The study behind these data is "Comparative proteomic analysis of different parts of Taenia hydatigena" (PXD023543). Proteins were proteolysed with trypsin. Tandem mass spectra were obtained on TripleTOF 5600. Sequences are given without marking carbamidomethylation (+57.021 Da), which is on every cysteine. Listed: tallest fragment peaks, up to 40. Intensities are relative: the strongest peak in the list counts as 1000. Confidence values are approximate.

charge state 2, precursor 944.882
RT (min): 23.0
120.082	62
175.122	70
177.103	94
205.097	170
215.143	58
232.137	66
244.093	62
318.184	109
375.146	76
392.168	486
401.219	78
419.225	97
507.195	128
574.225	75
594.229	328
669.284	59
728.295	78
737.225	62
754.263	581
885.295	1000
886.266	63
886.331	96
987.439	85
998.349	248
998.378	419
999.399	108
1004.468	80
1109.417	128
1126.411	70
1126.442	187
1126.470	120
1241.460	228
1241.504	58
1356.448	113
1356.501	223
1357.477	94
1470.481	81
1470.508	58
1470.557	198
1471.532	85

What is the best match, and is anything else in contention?
#1 GFLTNDDQIMCSDCGR	0.99

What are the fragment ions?
120.082 imm F, 177.103 a_2, 205.097 b_2, 232.137 y_2, 244.093 int DQ, 318.184 b_3, 375.146 y_3-NH3, 392.168 y_3, 401.219 b_4-H2O, 419.225 b_4, 507.195 y_4, 594.229 y_5, 737.225 y_6-NH3, 754.263 y_6, 885.295 y_7, 987.439 b_9-NH3, 998.378 y_8, 1004.468 b_9, 1109.417 y_9-NH3, 1126.442 y_9, 1241.460 y_10, 1356.501 y_11, 1470.557 y_12

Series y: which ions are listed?
y2, y3, y4, y5, y6, y7, y8, y9, y10, y11 and y12.